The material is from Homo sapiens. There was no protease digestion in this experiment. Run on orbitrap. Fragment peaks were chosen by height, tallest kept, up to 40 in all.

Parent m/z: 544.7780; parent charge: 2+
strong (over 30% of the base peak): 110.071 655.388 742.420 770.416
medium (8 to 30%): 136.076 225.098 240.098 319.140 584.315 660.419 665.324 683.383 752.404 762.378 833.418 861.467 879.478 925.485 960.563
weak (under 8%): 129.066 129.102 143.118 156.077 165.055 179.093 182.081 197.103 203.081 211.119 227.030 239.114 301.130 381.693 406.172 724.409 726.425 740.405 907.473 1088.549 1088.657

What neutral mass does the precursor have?
The calculation (m/z − 1.00728) × 2 returns 1087.541 Da.

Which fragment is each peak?
182.081 = y1 +Y, 319.140 = y2 +H, 406.172 = y3 +S, 584.315 = b5, 683.383 = b6 +V, 770.416 = b7 +S, 907.473 = b8 +H, 301.130 = y2-18, 752.404 = b7-18, 655.388 = a6, 742.420 = a7, 879.478 = a8, 1088.549 = precursor, 197.103 = internal-SH-28, 225.098 = internal-SH, 110.071 = imm H, 136.076 = imm Y

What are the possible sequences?
LQREGVSHY (99%)

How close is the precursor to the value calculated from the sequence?
Using the theoretical m/z of 544.7778, one obtains an error of +0.4 ppm.